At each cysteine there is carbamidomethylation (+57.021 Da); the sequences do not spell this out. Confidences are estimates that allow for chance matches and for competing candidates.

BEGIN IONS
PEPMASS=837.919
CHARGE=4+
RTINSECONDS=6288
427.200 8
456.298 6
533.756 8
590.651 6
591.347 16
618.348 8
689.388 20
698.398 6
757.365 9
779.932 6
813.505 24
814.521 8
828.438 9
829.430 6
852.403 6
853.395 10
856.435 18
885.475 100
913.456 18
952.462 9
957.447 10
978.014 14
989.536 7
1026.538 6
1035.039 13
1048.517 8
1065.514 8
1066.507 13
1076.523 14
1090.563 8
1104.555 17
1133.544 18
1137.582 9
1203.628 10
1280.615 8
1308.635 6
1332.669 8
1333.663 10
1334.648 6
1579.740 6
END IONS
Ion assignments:
ion	m/z
y4	456.298
y7	813.505
y10(2+)	591.347
y12(2+)	698.398
y13(2+)	779.932
y15(2+)	885.475
y15(3+)	590.651
y17(2+)	978.014
y18(2+)	1035.039
b6	757.365
b7	856.435
b8	913.456
b9	1076.523
b10	1133.544
b11	1280.615
b14	1579.740
y12-H2O(2+)	689.388
y14-NH3(2+)	828.438
y18-NH3(2+)	1026.538
Possible sequences:
1. IGDREWVGYGFNGQPNYVDRPDFPLPAIR	90%
Modified residues: none
Molecular formula: C154H222N42O43
Calculated mass: 3347.6476 Da
Explained intensity: 64%
Bond coverage: 13 of 28
Species: Bombyx mori
Precursor neutral mass: 3347.647 Da

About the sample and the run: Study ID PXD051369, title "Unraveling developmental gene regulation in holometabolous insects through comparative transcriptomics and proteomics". The sample was sourced from Bombyx mori. The sample: material: whole animal; time: pupa, day 3 post-pupation; stage: pupa. The protein sample was treated with trypsin for digestion. Fragmentation by HCD; spectra measured on Orbitrap Exploris 480.